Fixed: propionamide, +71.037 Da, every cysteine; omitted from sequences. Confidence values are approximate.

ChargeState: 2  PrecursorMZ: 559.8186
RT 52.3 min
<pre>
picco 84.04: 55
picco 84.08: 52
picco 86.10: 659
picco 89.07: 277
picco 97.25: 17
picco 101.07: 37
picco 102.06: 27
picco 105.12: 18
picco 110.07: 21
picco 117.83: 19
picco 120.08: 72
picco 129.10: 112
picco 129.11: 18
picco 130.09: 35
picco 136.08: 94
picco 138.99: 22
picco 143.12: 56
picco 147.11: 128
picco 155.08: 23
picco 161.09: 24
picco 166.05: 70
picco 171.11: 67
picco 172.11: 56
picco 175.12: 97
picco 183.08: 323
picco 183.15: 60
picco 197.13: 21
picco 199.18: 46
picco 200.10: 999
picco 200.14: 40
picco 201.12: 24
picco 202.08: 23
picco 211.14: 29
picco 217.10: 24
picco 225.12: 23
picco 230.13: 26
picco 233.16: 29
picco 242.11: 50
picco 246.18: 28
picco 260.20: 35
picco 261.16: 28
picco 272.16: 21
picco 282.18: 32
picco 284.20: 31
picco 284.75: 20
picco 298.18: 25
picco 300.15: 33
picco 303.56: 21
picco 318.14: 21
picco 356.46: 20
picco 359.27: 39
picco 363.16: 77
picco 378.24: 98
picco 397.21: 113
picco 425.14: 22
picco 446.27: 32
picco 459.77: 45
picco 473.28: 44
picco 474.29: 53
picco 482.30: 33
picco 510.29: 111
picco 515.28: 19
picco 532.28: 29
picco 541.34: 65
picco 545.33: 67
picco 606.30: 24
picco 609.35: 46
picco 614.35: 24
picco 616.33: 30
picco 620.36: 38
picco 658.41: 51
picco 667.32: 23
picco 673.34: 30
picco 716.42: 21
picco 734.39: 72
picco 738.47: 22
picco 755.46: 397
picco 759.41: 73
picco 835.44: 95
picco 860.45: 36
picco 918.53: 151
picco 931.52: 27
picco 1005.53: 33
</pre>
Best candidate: LGLTNFNAIR
Est. probability: 90%
Lower-ranked matches: none found
PTMs: none
Mass error: -1.6 ppm
Backbone bonds with an ion: 7 of 9
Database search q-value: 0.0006
Protein: Collagen alpha-3(VI) chain (COL6A3, E1BB91)
Neutral mass: 1117.623 Da
Identified fragments:
* 175.12 = y1
* 473.28 = y4
* 620.36 = y5
* 734.39 = y6
* 835.44 = y7
* 1005.53 = y9
* 171.11 = b2
* 284.20 = b3
* 143.12 = a2
* 272.16 = int(GLT)
* 86.10 = immonium L/I
* 120.08 = immonium F
* 129.11 = immonium R
Further peaks fit a co-eluting peptide: AQYPIADLVK (2+), giving y1 147.11, b2 200.10, y2 246.18, y3 359.27, b3 363.16, y4 474.29, y5 545.33, y6 658.41, y7 755.46, y8 918.53

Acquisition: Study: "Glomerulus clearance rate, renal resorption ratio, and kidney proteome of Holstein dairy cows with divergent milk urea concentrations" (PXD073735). Species of origin: Bos taurus. Sample details: strain: German Holstein; material: kidney cortex and medulla; medium: total mixed ration, 15% crude protein. The proteins underwent trypsin digestion. What were the spectra measured on? Q Exactive HF.